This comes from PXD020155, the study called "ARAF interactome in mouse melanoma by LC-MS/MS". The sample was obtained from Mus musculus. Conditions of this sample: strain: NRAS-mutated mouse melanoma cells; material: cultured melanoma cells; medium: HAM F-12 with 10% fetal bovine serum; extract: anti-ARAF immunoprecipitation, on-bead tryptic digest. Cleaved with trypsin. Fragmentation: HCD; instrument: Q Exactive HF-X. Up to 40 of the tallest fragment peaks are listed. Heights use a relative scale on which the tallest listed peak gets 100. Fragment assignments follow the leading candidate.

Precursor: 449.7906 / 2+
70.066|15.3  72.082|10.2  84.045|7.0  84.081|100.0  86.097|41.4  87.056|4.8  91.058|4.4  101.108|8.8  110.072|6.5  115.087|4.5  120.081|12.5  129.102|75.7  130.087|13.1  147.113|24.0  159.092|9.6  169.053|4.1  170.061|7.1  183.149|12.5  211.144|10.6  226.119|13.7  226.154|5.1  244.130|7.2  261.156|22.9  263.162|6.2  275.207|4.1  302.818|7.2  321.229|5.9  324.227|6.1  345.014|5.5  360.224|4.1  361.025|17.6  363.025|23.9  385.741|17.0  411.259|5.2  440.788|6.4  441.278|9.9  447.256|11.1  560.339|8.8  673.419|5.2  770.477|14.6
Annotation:
m/z 84.081: imm(K-NH3)
m/z 129.102: y1-H2O
m/z 86.097: imm(L/I)
m/z 147.113: y1
m/z 261.156: y2
m/z 385.741: y7 2+
m/z 70.066: imm(P)
m/z 770.477: y7
m/z 130.087: y1-NH3
m/z 447.256: y4
m/z 72.082: imm(V)
m/z 441.278: precursor-NH3 2+
m/z 101.108: a1
m/z 560.339: y5
m/z 244.130: y2-NH3
m/z 440.788: precursor-H2O 2+
m/z 324.227: internal PLL
m/z 321.229: b3-H2O
m/z 673.419: y6
m/z 411.259: internal PLLS
m/z 226.154: b2
m/z 87.056: imm(N)
m/z 360.224: y3
Proposed peptides: {"KPLLSVNK": "99%"}
Elemental formula: C41H75N11O11; Theoretical neutral mass: 897.5648 Da; Bond coverage: 7 of 7; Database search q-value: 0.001; Protein: Ataxin-2-like protein (Atxn2l, Q7TQH0); Species: Mus musculus; Neutral mass: 897.567 Da; Peptide ends: one end was not made by the enzyme